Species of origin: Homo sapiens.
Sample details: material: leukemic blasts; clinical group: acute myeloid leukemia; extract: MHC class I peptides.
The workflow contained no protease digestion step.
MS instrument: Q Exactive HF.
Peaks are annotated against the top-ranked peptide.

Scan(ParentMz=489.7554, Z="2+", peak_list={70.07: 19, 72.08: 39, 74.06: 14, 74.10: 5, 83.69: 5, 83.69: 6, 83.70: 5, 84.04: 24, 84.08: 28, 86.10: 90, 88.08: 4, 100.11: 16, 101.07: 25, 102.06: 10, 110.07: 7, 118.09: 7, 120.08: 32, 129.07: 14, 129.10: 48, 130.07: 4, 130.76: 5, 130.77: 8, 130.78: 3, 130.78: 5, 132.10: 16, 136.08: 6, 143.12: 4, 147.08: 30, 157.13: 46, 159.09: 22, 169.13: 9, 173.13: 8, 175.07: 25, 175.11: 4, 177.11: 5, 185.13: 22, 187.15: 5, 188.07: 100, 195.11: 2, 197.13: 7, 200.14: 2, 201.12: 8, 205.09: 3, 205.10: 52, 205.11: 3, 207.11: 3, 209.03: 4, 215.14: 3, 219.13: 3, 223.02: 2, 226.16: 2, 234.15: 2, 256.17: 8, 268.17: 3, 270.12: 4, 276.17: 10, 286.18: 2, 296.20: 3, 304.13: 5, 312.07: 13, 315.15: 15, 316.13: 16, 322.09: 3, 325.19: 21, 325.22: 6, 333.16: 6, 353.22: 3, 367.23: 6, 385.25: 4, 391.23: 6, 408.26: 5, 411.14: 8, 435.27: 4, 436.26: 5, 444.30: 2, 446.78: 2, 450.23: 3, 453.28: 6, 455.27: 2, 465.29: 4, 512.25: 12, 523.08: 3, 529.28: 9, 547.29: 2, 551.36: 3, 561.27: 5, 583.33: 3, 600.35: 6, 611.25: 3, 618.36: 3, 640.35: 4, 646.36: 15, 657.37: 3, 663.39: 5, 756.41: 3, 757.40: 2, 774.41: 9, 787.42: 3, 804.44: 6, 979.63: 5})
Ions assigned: y1 = 205.10; y2 = 333.16; y4 = 529.28; y5 = 657.37; y6 = 804.44; b2 = 175.07; b4 = 450.23; b5 = 547.29; b6 = 646.36; b7 = 774.41; y2-H2O = 315.15; y2-NH3 = 316.13; y4-NH3 = 512.25; y5-NH3 = 640.35; y6-NH3 = 787.42; b3-H2O = 304.13; b7-H2O = 756.41; b7-NH3 = 757.40; a2 = 147.08; a6 = 618.36; int. PVQ = 325.19; int. KPV = 325.22; int. KPVQ = 453.28; immonium P = 70.07; immonium V = 72.08; immonium Q-NH3 = 84.04; immonium K-NH3 = 84.08; immonium Q = 101.07; immonium F = 120.08; immonium W = 159.09
Candidate: SSFKPVQW (very high)
Formula: C47H67N11O12
Monoisotopic mass: 977.4971 Da
Precursor mass error: -0.8 ppm
Cleavages seen: 6 of 7
Neutral mass: 977.496 Da
Residues whose order the peaks leave open: none